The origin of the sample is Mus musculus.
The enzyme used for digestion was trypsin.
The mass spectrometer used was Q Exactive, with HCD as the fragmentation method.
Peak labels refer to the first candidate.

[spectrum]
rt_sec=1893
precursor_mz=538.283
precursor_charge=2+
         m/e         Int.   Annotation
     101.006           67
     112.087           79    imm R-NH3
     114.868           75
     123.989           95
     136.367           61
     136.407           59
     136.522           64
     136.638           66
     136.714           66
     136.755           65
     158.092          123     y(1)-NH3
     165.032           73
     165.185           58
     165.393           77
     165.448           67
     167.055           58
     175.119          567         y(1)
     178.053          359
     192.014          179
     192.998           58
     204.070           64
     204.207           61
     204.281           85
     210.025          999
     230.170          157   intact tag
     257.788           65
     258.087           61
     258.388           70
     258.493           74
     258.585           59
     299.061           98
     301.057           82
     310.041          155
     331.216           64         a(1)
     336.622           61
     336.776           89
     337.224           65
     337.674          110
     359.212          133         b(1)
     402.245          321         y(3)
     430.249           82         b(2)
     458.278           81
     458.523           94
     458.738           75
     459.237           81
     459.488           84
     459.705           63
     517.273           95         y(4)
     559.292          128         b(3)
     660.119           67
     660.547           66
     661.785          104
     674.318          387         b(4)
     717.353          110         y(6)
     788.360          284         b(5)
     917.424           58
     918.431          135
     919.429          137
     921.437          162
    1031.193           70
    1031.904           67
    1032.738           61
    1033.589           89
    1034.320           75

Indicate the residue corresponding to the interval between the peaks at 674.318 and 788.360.
That is a gap of 114.042, so it matches asparagine (N) (residue mass 114.043).

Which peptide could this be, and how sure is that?
[TMT6plex]-EAEDNLR (prob. 0.85); or [TMT6plex]-EAEDNIR (prob. 0.10)
These differ only by I and L, which have the same mass.

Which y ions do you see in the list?
y1, y3, y4 and y6.

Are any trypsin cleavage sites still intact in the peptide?
There are none.

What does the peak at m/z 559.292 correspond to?
m/z: 559.292 | Ion: b(3) | Description: the first 3 residues (EAE), charge 1+

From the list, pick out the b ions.
b1, b2, b3, b4 and b5.